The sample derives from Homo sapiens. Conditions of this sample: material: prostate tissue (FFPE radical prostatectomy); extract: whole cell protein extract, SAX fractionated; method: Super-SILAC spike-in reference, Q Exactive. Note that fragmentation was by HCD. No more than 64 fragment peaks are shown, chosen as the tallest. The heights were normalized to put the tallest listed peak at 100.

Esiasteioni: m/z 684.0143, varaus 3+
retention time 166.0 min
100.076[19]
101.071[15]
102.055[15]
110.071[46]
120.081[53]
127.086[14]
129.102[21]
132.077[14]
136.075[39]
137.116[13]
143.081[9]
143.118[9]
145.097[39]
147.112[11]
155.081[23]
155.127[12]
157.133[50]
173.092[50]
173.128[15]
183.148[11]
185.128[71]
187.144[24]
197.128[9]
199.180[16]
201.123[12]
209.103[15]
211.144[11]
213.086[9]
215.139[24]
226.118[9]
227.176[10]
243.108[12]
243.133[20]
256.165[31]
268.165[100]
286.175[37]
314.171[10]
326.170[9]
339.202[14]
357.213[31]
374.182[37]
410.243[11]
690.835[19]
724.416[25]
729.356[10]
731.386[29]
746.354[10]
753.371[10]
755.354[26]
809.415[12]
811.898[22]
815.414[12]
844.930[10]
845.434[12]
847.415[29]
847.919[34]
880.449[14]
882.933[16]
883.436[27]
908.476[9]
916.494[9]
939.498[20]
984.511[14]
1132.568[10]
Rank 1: ATLAALETM[Oxidation]DTGKPFLHAF [near certain, 99%]
Mods: oxidation on M9
Chemical formula: C93H144N22O28S
Monoisotopic mass: 2049.0241 Da
Cleavages seen: 10 of 18
Measured neutral mass: 2049.021 Da
Residues the ladder does not order: A1-T2, T8-M9, D10-T11, G12-K13, P14-L16, H17-F19
Peak assignments: 268.165 b_3-18, 185.128 int(LA), 120.081 Imm-F, 157.133 int(LA-28), 173.092 b_2, 110.071 Imm-H, 145.097 a_2, 286.175 b_3, 374.182 y_3, 847.919 y_15^2+ M+1, 256.165 int(LAA), 357.213 b_4, 731.386 y_6, 847.415 y_15^2+, 883.436 y_16^2+ M+1, 755.354 y_13^2+, 187.144 int(TL-28), 215.139 int(TL), 155.081 b_2-18, 811.898 y_14^2+, 243.133 int(LE), 690.835 y_12^2+, 882.933 y_16^2+, 209.103 int(HA), 102.055 Imm-E, 339.202 b_4-18, 815.414 y_15-64^2+, 410.243 b_5-18, 746.354 y_13-18^2+, 314.171 int(ALE), 1132.568 y_10, 197.128 int(TL-18), 916.494 y_8, 143.081 int(AA)